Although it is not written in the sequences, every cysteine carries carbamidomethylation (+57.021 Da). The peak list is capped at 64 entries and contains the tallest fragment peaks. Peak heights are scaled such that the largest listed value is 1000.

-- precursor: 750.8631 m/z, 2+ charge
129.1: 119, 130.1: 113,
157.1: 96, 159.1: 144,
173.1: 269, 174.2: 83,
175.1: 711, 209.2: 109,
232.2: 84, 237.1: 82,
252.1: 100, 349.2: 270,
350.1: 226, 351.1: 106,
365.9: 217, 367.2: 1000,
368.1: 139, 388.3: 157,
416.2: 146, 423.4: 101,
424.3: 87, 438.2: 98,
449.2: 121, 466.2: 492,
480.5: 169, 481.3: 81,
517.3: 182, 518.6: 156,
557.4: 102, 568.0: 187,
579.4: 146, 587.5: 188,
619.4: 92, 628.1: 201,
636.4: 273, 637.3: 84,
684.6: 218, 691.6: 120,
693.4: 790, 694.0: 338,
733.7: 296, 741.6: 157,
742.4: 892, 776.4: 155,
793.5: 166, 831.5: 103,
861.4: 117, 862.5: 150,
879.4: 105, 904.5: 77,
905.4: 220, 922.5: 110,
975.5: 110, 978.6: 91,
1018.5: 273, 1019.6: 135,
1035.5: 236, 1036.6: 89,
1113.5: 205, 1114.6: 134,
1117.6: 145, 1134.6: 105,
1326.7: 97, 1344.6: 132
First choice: DNHVIEFEEGRR (prob. 99%)
Modified residues: none
Theoretical neutral mass: 1499.7117 Da
Precursor error: -0.0 ppm
Bond coverage: 9 of 11
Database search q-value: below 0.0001
From protein: Transcriptional regulator, TetR family protein (MSMEG_0859, A0QQS3)
Observed mass: 1499.712 Da
Fragment annotation:
  157.1 y1-H2O
  175.1 y1
  349.2 b3-H2O
  367.2 b3
  368.1 b3 13C
  388.3 y3
  438.2 a4
  449.2 b4-NH3
  466.2 b4
  517.3 y4
  557.4 b9++
  568.0 y9++
  579.4 b5
  636.4 y10++
  693.4 y11++
  776.4 y6-NH3
  793.5 y6
  904.5 y7-H2O
  905.4 y7-NH3
  922.5 y7
  1018.5 y8-NH3
  1019.6 y8-NH3 13C
  1035.5 y8
  1036.6 y8 13C
  1113.5 b9
  1114.6 b9 13C
  1117.6 y9-NH3
  1134.6 y9
  1326.7 b11

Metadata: The material is from Mycolicibacterium smegmatis. Sample details: material: whole cells; medium: Middlebrook 7H9; time: mid-exponential phase (OD600 0.8); genotype: wild type. Peptides were generated by digestion with trypsin. The mass spectrometer was Orbitrap Fusion. Fragment tolerance: 0.5 m/z.